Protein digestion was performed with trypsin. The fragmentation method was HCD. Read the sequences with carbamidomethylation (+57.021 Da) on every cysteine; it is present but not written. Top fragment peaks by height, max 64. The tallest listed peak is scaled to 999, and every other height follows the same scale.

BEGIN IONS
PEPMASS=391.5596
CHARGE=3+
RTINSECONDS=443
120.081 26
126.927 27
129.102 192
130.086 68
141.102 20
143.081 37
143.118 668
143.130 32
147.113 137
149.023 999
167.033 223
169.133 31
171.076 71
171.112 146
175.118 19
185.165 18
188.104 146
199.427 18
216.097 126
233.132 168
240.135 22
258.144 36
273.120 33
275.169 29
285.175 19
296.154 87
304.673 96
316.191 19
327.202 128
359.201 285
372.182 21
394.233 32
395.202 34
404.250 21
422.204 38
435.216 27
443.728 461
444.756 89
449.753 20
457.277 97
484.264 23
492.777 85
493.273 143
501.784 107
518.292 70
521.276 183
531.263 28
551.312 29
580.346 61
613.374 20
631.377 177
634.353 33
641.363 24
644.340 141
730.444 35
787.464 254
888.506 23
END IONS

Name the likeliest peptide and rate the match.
{"AVNTGVLNKEK": "99%"}

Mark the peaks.
* 147.113 = y1+
* 404.250 = y3+
* 518.292 = y4+
* 631.377 = y5+
* 316.191 = y5++
* 730.444 = y6+
* 787.464 = y7+
* 394.233 = y7++
* 888.506 = y8+
* 444.756 = y8++
* 501.784 = y9++
* 551.312 = y10++
* 171.112 = b2+
* 129.102 = y1-H2O+
* 130.086 = y1-NH3+
* 258.144 = y2-H2O+
* 613.374 = y5-H2O+
* 492.777 = y9-H2O++
* 493.273 = y9-NH3++
* 143.118 = a2+
* 273.120 = int. NTG
* 327.202 = int. VLN

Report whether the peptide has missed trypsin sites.
1, located after K9.

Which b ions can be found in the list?
b2.